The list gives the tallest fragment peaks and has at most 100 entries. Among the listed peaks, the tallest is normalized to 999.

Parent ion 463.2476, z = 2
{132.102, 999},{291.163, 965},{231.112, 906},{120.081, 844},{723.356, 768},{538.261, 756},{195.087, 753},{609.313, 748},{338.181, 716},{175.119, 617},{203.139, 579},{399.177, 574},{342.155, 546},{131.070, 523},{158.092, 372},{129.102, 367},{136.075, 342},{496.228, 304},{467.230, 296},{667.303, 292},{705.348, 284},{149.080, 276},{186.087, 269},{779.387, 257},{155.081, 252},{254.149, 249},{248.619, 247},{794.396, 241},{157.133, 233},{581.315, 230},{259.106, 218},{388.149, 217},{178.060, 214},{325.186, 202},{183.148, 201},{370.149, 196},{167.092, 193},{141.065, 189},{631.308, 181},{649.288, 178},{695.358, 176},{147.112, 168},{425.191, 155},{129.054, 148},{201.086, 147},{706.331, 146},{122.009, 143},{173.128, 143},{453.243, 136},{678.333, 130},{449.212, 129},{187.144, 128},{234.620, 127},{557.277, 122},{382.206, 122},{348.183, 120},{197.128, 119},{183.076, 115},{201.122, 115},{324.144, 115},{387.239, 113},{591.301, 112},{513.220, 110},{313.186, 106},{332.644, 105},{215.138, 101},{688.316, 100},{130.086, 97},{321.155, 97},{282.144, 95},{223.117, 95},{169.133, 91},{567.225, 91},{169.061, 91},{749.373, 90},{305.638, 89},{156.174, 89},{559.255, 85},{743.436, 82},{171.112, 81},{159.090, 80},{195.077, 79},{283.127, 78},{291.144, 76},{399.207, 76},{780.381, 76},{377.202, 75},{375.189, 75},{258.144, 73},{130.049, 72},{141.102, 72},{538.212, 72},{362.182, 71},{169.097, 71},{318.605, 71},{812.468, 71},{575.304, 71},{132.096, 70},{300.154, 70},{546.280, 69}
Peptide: GHFGPINAL (prob. 0.99)
Molecular formula: C43H64N12O11
Monoisotopic mass: 924.4818 Da
Cleavages seen: 7 of 8
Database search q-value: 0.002
Protein's organism: Marchantia polymorpha
Termini: one end was not made by the enzyme
Matched peaks: 132.10 -> y1 +L | 203.14 -> y2 +A | 195.09 -> b2 +GH | 342.16 -> b3 +F | 399.18 -> b4 +G | 496.23 -> b5 +P | 248.62 -> b5 2+ | 609.31 -> b6 +I | 723.36 -> b7 +N | 362.18 -> b7 2+ | 794.40 -> b8 +A | 300.15 -> y3-NH3 | 324.14 -> b3-H2O | 591.30 -> b6-H2O | 705.35 -> b7-H2O | 706.33 -> b7-NH3 | 167.09 -> a2 | 581.32 -> a6 | 695.36 -> a7 | 325.19 -> internal-PIN | 382.21 -> internal-GPIN | 120.08 -> immonium F

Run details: Sample origin: Marchantia polymorpha. The sample was digested using trypsin. Acquisition details: instrument Orbitrap Exploris 480, fragmentation HCD.